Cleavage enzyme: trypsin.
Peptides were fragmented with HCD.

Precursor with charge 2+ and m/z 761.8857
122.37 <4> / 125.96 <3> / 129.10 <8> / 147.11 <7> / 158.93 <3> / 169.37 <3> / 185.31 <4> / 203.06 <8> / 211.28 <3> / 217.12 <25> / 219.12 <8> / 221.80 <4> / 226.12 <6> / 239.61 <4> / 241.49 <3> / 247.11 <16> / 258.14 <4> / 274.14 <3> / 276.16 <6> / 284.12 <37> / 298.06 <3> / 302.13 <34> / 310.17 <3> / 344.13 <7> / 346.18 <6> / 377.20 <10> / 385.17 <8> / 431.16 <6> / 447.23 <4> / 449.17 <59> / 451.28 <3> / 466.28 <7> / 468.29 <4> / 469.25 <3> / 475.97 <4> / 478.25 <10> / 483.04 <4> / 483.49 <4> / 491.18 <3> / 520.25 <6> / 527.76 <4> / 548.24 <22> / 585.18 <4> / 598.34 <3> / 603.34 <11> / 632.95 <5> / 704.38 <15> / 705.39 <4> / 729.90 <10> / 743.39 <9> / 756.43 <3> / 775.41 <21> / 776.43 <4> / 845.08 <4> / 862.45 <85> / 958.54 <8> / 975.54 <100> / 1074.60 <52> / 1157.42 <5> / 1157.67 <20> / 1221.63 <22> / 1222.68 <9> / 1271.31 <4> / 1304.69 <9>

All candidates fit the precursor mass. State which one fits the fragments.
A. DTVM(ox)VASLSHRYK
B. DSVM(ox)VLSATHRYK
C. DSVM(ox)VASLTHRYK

DSVM(ox)VLSATHRYK, labeled B.

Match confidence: secure
Marked peaks: 129.10 is y1-H2O, 147.11 is y1, 203.06 is b2, 219.12 is int. VM(ox)-CO, 247.11 is int. VM(ox), 274.14 is a3, 284.12 is b3-H2O, 302.13 is b3, 310.17 is y2, 346.18 is int. VM(ox)V, 385.17 is b4-CH4SO, 431.16 is b4-H2O, 447.23 is int. M(ox)VLS, 449.17 is b4, 466.28 is y3, 520.25 is b10-H2O^2, 548.24 is b5, 603.34 is y4, 704.38 is y5, 775.41 is y6, 862.45 is y7, 975.54 is y8, 1074.60 is y9, 1221.63 is y10